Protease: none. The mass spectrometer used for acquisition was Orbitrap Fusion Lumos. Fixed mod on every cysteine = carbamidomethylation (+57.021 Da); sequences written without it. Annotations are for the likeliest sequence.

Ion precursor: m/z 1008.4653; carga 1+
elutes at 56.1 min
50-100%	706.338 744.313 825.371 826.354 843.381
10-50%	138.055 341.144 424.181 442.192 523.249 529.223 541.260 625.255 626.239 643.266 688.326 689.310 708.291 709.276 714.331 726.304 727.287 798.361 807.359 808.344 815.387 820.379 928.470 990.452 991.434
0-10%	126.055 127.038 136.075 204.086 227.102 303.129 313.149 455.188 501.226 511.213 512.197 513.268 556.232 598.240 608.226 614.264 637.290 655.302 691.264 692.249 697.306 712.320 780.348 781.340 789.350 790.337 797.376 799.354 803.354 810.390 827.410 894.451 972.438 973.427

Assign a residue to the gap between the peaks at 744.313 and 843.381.
That is a gap of 99.068, so it matches valine (V) (residue mass 99.068).

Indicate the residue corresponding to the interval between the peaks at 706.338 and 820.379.
Spacing 114.041 -> asparagine (N), residue mass 114.043.

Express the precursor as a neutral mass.
It is 1007.458 Da, since (m/z − 1.00728) × 1 gives that value.

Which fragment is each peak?
| m/z | ion |
|---|---|
| 706.34 | y(6) |
| 820.38 | y(7) |
| 303.13 | b(3) |
| 529.22 | b(5) |
| 643.27 | b(6) |
| 744.31 | b(7) |
| 843.38 | b(8) |
| 688.33 | y(6)-H2O |
| 689.31 | y(6)-NH3 |
| 803.35 | y(7)-NH3 |
| 511.21 | b(5)-H2O |
| 512.20 | b(5)-NH3 |
| 625.26 | b(6)-H2O |
| 626.24 | b(6)-NH3 |
| 726.30 | b(7)-H2O |
| 727.29 | b(7)-NH3 |
| 825.37 | b(8)-H2O |
| 826.35 | b(8)-NH3 |
| 501.23 | a(5) |
| 815.39 | a(8) |
| 990.45 | p-H2O |
| 991.43 | p-NH3 |
| 227.10 | int PE |
| 341.14 | int NPE |
| 442.19 | int PENT |
| 455.19 | int NPEN |
| 541.26 | int PENTV |

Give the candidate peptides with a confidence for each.
TSNPENTVF, near certain

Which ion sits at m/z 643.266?
The ion at m/z 643.266 is b(6), corresponding to the first 6 residues (TSNPEN), charge 1+.

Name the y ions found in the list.
y6 and y7.